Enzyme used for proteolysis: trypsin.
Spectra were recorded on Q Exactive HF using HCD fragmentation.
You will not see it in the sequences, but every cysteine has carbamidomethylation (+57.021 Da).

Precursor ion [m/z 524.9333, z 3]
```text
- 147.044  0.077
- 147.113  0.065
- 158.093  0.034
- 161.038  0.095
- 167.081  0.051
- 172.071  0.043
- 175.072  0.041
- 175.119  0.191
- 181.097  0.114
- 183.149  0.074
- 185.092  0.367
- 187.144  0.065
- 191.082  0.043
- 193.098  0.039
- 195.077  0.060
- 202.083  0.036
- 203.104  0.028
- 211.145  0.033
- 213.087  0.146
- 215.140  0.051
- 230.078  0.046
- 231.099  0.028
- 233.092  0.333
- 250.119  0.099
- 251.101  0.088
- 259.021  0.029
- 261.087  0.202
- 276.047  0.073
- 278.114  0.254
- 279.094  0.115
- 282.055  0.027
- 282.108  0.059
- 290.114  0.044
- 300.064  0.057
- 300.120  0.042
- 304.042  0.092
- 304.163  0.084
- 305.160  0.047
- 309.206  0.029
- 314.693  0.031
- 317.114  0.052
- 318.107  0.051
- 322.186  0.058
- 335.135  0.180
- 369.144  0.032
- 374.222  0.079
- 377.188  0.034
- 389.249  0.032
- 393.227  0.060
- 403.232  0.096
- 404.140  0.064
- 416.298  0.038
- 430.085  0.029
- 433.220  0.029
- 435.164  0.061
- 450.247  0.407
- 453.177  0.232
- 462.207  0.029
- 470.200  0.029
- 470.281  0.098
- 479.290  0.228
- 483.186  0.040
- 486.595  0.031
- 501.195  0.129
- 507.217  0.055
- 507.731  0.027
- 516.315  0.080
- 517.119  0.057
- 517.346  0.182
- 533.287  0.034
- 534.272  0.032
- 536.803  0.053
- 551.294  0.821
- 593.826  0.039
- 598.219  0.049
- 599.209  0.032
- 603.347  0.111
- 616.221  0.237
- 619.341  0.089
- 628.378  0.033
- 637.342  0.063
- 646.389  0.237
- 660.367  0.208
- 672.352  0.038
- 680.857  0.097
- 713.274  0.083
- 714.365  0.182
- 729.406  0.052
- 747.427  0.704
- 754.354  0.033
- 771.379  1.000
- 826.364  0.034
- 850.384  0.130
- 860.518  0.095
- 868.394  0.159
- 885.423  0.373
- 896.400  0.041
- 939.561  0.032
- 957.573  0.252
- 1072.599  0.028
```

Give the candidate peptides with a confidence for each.
DPSSNDPLTETIRK (confidence 0.99)

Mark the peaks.
y(1) = 147.113, a(2) = 185.092, b(2)-H2O = 195.077, b(2) = 213.087, b(3)-H2O = 282.108, b(3) = 300.120, y(5)-H2O^2 = 314.693, b(4)-H2O = 369.144, y(6)^2 = 374.222, int. SSND = 404.140, y(3) = 416.298, y(8)-H2O^2 = 470.281, y(8)^2 = 479.290, b(5)-H2O = 483.186, y(13)^3 = 486.595, b(5) = 501.195, y(4) = 517.346, y(9)^2 = 536.803, y(10)^2 = 593.826, b(6) = 616.221, y(5)-H2O = 628.378, y(11)^2 = 637.342, y(5) = 646.389, y(12)^2 = 680.857, b(7) = 713.274, b(8) = 826.364, y(7) = 860.518, y(8)-H2O = 939.561, y(8) = 957.573, y(9) = 1072.599